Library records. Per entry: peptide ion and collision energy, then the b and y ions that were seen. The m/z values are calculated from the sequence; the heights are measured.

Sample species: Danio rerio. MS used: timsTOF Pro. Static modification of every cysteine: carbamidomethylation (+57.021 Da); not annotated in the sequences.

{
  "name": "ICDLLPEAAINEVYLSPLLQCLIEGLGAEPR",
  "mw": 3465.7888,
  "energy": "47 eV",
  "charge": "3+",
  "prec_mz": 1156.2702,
  "ms2": [[272.17, 57, "y2"], [274.12, 94, "b2"], [389.15, 51, "b3"], [401.21, 20, "y3"], [472.25, 73, "y4"], [502.23, 100, "b4"], [529.27, 73, "y5"], [615.32, 75, "b5"], [642.36, 18, "y6"], [699.38, 37, "y7"], [728.38, 53, "y13^2+"], [828.42, 65, "y8"], [833.45, 43, "y15^2+"], [841.41, 51, "b7"], [912.45, 51, "b8"], [941.51, 29, "y9"], [1015.04, 49, "y18^2+"], [1054.59, 41, "y10"], [1096.57, 73, "b10"], [1214.62, 22, "y11"]]
}

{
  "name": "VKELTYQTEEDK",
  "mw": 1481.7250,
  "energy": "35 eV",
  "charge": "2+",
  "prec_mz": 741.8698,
  "ms2": [[228.17, 12, "b2"], [262.14, 35, "y2"], [357.21, 66, "b3"], [391.18, 52, "y3"], [470.30, 50, "b4"], [520.22, 64, "y4"], [571.34, 47, "b5"], [621.27, 100, "y5"], [734.41, 22, "b6"], [749.33, 40, "y6"], [862.47, 25, "b7"], [912.39, 40, "y7"], [963.51, 25, "b8"], [1013.44, 27, "y8"], [1126.53, 9, "y9"], [1255.57, 10, "y10"]]
}

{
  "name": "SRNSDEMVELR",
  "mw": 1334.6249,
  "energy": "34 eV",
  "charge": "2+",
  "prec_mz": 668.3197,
  "ms2": [[288.20, 64, "y2"], [358.18, 26, "b3"], [417.25, 41, "y3"], [560.24, 17, "b5"], [647.35, 43, "y5"], [689.28, 100, "b6"], [776.40, 67, "y6"], [891.42, 19, "y7"], [919.39, 70, "b8"], [978.46, 53, "y8"], [1048.44, 86, "b9"], [1092.50, 36, "y9"]]
}

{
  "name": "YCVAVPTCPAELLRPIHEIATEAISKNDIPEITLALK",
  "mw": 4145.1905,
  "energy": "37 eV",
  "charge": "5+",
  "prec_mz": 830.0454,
  "ms2": [[260.20, 16, "y2"], [324.10, 54, "b2"], [331.23, 29, "y3"], [423.17, 98, "b3"], [442.78, 50, "y8^2+"], [444.32, 28, "y4"], [494.21, 89, "b4"], [499.32, 30, "y9^2+"], [545.37, 16, "y5"], [593.28, 70, "b5"], [658.45, 27, "y6"], [677.90, 100, "y12^2+"], [690.33, 14, "b6"], [721.42, 17, "y13^2+"], [787.49, 13, "y7"], [791.38, 26, "b7"], [813.48, 29, "y15^2+"], [815.91, 6, "b14^2+"], [878.00, 34, "y16^2+"], [884.55, 95, "y8"], [928.52, 33, "y17^2+"], [951.41, 39, "b8"], [964.04, 13, "y18^2+"], [989.51, 36, "b17^2+"], [997.63, 30, "y9"], [1020.58, 36, "y19^2+"], [1085.10, 14, "y20^2+"], [1112.66, 17, "y10"], [1153.63, 42, "y21^2+"], [1226.70, 13, "y11"], [1296.65, 6, "b23^2+"], [1336.75, 7, "y24^2+"], [1354.79, 13, "y12"], [1441.83, 13, "y13"]]
}

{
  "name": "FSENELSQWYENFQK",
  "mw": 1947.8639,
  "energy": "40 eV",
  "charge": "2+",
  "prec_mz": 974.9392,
  "ms2": [[275.17, 62, "y2"], [364.15, 80, "b3"], [422.24, 100, "y3"], [478.19, 54, "b4"], [536.28, 71, "y4"], [607.24, 30, "b5"], [665.33, 45, "y5"], [720.32, 45, "b6"], [807.35, 72, "b7"], [828.39, 54, "y6"], [935.41, 14, "b8"], [1014.47, 53, "y7"], [1121.49, 42, "b9"], [1142.53, 87, "y8"], [1229.56, 32, "y9"], [1284.55, 30, "b10"], [1342.64, 13, "y10"], [1674.71, 13, "b13"]]
}